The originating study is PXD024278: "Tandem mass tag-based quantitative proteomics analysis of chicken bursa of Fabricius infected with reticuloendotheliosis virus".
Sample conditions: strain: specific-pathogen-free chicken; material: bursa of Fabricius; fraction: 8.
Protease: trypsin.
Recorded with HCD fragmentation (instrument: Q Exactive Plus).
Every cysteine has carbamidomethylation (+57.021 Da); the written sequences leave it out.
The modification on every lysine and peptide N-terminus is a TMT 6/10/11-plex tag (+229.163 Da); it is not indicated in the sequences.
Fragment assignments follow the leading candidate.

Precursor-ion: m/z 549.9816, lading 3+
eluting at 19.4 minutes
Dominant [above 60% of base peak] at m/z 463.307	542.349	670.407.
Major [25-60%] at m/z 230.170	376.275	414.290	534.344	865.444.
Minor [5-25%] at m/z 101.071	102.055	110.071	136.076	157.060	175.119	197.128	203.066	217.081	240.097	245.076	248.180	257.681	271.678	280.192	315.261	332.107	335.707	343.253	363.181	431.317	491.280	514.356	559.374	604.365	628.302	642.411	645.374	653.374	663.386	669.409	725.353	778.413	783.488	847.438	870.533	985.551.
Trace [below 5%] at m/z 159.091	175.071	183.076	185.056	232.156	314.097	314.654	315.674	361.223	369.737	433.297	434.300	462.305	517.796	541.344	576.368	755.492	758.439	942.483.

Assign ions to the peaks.
y1 +K 376.275
y2 +S 463.307
y2++ 232.156
y3 +A 534.344
y4 +E 663.386
y5 +D 778.413
y6 +S 865.444
b1 +L 343.253
b2 +A 414.290
b3 +Q 542.349
b4 +Q 670.407
b5 +I 783.488
b7 +SD 985.551
y4-H2O 645.374
y6-H2O 847.438
a1 315.261
a3 514.356
a4 642.411
a5 755.492
int SD-CO 175.071
int SD-H2O 185.056
int SD 203.066
int DE-CO 217.081
int DE 245.076
int SDE-H2O 314.097
int SDE 332.107
immonium Q 101.071
immonium E 102.055
intact tag 230.170

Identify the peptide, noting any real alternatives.
LAQQISDEASK
Probability correct: 0.99
Other contenders: none

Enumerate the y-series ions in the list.
y1, y2, y3, y4, y5 and y6.

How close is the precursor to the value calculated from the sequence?
The calculated m/z comes out at 549.9821, for an error of -0.9 ppm.